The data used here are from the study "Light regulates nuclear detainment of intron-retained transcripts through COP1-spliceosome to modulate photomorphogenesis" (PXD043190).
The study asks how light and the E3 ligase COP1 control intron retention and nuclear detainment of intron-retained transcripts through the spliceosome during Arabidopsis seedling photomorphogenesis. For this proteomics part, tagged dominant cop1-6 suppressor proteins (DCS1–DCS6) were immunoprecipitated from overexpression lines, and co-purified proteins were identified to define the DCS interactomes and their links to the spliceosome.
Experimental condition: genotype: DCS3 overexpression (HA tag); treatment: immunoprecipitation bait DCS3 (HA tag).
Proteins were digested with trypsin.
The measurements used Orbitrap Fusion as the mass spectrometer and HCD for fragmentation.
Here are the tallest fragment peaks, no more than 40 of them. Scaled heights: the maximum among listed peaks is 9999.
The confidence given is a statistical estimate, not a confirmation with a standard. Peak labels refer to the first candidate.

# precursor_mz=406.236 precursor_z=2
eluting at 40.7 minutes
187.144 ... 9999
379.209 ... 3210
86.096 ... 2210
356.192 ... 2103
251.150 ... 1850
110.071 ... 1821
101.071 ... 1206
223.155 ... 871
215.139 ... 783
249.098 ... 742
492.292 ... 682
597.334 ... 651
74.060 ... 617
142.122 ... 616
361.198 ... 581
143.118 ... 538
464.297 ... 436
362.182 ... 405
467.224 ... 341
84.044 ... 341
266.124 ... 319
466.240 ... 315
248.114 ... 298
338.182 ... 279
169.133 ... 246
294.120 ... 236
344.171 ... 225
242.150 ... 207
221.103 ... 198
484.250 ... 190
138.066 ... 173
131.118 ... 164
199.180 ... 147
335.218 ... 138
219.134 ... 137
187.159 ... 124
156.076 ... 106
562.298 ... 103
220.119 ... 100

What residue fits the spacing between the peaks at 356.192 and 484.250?
Gap 128.058: glutamine (Q), residue mass 128.059.

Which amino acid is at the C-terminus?
Serine, symbol S.

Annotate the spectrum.
y2+ +LS 219.134 | y3+ +H 356.192 | y4+ +Q 484.250 | y5+ +L 597.334 | b2+ +TI 215.139 | y3-H2O+ 338.182 | y4-H2O+ 466.240 | y4-NH3+ 467.224 | a1+ 74.060 | a2+ 187.144 | int. HL-CO 223.155 | int. LQ 242.150 | int. HL 251.150 | int. QH 266.124 | int. LQH 379.209 | int. ILQH 492.292 | imm(Q-NH3) 84.044 | imm(L/I) 86.096 | imm(Q) 101.071 | imm(H) 110.071

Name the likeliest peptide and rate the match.
TILQHLS [95%]